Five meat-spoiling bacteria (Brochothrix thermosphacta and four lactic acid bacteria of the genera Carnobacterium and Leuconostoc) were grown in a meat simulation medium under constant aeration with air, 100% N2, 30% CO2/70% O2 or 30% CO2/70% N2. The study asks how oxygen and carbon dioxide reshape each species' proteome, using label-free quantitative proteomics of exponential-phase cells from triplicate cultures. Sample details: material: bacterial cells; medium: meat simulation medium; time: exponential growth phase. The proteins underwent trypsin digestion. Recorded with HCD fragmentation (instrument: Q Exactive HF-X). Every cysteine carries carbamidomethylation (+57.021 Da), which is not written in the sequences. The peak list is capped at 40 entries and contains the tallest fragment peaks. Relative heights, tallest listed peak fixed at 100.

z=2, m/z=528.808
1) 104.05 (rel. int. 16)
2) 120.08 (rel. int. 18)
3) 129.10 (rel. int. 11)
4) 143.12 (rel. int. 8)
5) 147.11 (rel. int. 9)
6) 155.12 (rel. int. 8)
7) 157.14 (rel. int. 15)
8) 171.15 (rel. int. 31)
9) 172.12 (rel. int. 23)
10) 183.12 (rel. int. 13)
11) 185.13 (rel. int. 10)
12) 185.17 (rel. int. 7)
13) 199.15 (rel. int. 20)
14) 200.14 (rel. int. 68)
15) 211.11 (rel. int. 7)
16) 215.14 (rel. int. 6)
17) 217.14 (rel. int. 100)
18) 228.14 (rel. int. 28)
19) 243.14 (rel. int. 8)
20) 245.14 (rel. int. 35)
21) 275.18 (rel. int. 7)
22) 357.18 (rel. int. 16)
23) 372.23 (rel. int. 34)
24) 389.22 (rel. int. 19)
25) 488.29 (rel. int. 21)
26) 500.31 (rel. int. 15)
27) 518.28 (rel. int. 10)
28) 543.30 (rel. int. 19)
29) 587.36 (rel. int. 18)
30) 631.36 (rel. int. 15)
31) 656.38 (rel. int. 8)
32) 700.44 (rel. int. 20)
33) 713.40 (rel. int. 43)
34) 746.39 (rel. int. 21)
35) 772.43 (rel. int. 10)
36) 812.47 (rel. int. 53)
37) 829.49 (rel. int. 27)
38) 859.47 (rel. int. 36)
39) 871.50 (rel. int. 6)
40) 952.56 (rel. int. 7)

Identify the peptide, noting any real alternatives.
MIVGLGNPGAK 90%

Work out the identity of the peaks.
217.14 (a2) | 200.14 (y2-H2O) | 812.47 (y9) | 713.40 (y8) | 245.14 (b2) | 372.23 (y4) | 228.14 (internal GLG) | 543.30 (y6) | 104.05 (Imm-M) | 129.10 (y1-H2O) | 147.11 (y1) | 656.38 (y7) | 275.18 (y3)

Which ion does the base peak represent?
It is a2 at m/z 217.14: the first 2 residues (MI), charge 1+, minus CO.